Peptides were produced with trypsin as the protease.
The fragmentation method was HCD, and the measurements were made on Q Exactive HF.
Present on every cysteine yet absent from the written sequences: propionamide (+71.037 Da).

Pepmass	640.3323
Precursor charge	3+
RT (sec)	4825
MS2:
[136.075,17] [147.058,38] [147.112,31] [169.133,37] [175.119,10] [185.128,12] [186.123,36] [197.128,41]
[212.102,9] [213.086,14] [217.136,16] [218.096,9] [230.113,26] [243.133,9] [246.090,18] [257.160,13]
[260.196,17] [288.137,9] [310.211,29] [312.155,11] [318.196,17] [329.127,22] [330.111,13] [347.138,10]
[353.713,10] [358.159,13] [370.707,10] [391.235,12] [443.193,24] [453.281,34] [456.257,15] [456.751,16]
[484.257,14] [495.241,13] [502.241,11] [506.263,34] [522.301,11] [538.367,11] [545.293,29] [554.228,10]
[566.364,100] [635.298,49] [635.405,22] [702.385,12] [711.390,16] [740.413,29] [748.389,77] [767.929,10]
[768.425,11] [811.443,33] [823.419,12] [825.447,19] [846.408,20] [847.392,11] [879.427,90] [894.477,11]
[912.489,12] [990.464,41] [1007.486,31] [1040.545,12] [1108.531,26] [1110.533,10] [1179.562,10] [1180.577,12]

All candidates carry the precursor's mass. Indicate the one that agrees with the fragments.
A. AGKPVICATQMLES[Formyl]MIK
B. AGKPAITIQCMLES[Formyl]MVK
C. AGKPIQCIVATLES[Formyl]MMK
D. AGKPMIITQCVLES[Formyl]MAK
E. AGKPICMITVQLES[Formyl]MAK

A

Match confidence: very likely, 90%
Peak annotations: y1 +K 147.112 | y2 +I 260.196 | y3 +M 391.235 | y4 +S[Formyl] 506.263 | y5 +E 635.298 | y6 +L 748.389 | y7 +M 879.427 | y8 +Q 1007.486 | y9 +T 1108.531 | y10 +A 1179.562 | b3 +AGK 257.160 | b5 +PV 453.281 | b6 +I 566.364 | b7 +C 740.413 | b7(2+) 370.707 | b8 +A 811.443 | b9 +T 912.489 | b9(2+) 456.751 | b10 +Q 1040.545 | y8-NH3 990.464 | y8-H2O(2+) 495.241 | b9-H2O 894.477 | a6 538.367 | int PV-CO 169.133 | int GK 186.123 | int PV 197.128 | int TQ-H2O 212.102 | int CA-CO 218.096 | int TQ 230.113 | int LE 243.133 | int CA 246.090 | int IC 288.137 | int PVI 310.211 | int CAT-H2O 329.127 | int CAT 347.138 | int LES[Formyl] 358.159 | int PVIC 484.257